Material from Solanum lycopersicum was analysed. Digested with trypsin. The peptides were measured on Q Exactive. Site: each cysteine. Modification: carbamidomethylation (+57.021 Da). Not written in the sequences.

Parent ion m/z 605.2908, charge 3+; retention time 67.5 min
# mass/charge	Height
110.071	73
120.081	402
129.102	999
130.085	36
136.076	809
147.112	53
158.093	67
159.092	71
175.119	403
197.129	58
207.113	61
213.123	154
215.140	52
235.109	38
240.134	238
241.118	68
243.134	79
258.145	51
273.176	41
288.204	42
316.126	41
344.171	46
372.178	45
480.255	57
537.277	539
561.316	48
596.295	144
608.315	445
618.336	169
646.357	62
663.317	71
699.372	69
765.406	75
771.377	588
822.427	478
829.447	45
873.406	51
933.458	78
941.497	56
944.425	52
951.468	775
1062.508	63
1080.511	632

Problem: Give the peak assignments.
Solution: 175.12 (y1), 480.26 (y4), 537.28 (y5), 608.32 (y6), 771.38 (y7), 941.50 (y9), 243.13 (b2), 372.18 (b3), 944.43 (b9), 158.09 (y1-NH3), 596.30 (b5-H2O), 215.14 (a2), 207.11 (YA-CO internal), 235.11 (YA internal), 240.13 (LGS-H2O internal), 258.15 (LGS internal), 120.08 (immonium F), 136.08 (immonium Y)

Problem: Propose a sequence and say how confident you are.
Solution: IEEELGSDAVYAGASFR - almost certain

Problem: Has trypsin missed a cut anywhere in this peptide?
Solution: The peptide contains none.

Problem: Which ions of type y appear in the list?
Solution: y1, y4, y5, y6, y7 and y9.